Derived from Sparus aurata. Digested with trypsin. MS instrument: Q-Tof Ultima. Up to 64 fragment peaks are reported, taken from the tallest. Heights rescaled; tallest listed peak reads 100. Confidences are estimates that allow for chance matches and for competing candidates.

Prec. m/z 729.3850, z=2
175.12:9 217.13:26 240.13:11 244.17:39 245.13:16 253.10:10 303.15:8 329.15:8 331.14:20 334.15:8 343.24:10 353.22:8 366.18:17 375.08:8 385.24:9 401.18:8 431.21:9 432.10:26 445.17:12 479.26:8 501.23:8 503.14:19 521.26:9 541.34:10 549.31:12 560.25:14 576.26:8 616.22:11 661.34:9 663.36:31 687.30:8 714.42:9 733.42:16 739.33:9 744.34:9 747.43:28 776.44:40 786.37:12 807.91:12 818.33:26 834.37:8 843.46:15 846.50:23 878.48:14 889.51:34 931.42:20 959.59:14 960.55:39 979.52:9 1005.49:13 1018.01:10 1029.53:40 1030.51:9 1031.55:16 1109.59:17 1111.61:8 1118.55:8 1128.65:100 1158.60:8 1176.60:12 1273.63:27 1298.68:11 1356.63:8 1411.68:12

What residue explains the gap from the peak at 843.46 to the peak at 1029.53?
The distance between the peaks is 186.07, which fits the residue mass of tryptophan (W), 186.08.

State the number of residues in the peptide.
The peptide has 12 residues.

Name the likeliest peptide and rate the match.
1. ALPFWEEEIVPK [confident, 99%]

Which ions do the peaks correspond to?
{"244.17": "y2", "343.24": "y3", "843.46": "y7", "1029.53": "y8", "1158.60": "y9-H2O", "1176.60": "y9", "1273.63": "y10"}

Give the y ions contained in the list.
y2, y3, y7, y8, y9 and y10.

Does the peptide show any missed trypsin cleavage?
No missed cleavages.

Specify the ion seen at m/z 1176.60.
You are looking at y9 at m/z 1176.60, which corresponds to the last 9 residues (FWEEEIVPK), charge 1+.

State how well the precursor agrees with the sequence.
We calculate m/z 729.3874, so the error is -3.3 ppm.